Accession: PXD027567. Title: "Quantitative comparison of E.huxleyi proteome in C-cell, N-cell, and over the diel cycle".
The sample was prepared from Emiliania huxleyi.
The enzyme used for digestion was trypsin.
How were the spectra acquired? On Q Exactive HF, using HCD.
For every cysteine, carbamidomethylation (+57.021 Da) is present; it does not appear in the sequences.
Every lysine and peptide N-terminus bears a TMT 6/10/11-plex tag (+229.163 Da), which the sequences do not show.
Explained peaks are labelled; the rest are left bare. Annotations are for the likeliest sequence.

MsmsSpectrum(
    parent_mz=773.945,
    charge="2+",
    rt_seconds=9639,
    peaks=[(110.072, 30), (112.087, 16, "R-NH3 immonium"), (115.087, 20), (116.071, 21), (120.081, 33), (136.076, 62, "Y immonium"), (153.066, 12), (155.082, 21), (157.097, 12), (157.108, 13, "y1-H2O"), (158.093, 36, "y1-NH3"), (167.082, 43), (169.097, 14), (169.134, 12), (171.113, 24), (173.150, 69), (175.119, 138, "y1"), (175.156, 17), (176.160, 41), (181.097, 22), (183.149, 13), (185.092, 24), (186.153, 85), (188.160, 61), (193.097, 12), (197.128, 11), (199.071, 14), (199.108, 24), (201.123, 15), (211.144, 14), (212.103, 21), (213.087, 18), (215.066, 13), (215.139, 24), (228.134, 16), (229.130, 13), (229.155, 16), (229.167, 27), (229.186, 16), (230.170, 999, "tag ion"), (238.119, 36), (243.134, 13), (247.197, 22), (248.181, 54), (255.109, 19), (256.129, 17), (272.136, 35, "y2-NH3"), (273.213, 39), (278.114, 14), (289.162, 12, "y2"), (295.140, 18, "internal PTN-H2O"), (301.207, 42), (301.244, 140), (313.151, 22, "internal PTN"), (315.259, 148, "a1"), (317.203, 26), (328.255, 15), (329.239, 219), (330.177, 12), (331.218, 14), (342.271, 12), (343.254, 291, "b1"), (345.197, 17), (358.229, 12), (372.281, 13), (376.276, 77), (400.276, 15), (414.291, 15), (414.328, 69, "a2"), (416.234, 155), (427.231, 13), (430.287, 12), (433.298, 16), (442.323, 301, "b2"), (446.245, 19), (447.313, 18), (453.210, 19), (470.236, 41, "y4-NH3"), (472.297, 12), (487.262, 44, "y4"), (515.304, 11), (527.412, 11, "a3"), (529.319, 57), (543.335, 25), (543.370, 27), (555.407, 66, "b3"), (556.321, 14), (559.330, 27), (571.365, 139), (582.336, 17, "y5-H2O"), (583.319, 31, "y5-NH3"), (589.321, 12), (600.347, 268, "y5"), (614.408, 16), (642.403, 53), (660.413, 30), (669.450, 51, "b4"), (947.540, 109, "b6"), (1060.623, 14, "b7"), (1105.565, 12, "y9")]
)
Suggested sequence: LVINYDLPTNR
Certainty: confident, 99%
PTMs: only the fixed ones
Elemental formula: C67[13C]4H116N17[15N]O20
Calculated monoisotopic mass: 1545.8718 Da
Matched intensity: 55%
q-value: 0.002
Precursor neutral mass: 1545.875 Da
Residues the ladder does not order: Y5-D6, P8-T9